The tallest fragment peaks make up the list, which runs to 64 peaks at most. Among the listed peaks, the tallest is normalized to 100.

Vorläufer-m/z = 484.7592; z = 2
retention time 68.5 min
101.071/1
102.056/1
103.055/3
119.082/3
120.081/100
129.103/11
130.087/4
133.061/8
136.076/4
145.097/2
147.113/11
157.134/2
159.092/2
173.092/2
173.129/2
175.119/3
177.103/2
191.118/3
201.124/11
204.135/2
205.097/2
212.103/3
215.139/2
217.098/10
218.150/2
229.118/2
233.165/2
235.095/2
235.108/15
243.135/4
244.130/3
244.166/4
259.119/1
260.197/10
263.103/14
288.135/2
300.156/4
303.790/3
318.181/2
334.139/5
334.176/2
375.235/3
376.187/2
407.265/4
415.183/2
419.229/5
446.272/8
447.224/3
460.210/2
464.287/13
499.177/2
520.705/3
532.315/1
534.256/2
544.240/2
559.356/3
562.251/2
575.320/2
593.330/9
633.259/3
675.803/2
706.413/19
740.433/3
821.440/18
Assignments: [(147.11, "y1 +K"), (260.20, "y2 +L"), (407.27, "y3 +F"), (464.29, "y4 +G"), (593.33, "y5 +E"), (706.41, "y6 +L"), (821.44, "y7 +D"), (263.10, "b2 +FD"), (376.19, "b3 +L"), (562.25, "b5 +EG"), (129.10, "y1-H2O"), (130.09, "y1-NH3"), (575.32, "y5-H2O"), (544.24, "b5-H2O"), (235.11, "a2"), (534.26, "a5"), (177.10, "internal-GF-CO"), (201.12, "internal-DL-CO"), (205.10, "internal-GF"), (215.14, "internal-LE-CO"), (229.12, "internal-DL"), (243.14, "internal-LE"), (300.16, "internal-LEG"), (318.18, "internal-GFL"), (334.14, "internal-EGF"), (415.18, "internal-DLEG"), (447.22, "internal-LEGF"), (102.06, "E immonium"), (120.08, "F immonium")]
Suggested sequence: FDLEGFLK
Probability correct: 0.99
Modified residues: none | Molecular formula: C47H69N9O13 | Calculated mass: 967.5015 Da | Intensity explained: 73%

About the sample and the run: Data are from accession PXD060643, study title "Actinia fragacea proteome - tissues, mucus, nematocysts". Sample: Actinia fragacea. The sample: extract: SDT buffer protein extract, trypsin digest. The protein sample was treated with trypsin for digestion. The peptide ions were fragmented by HCD; the mass spectrometer was Q Exactive HF.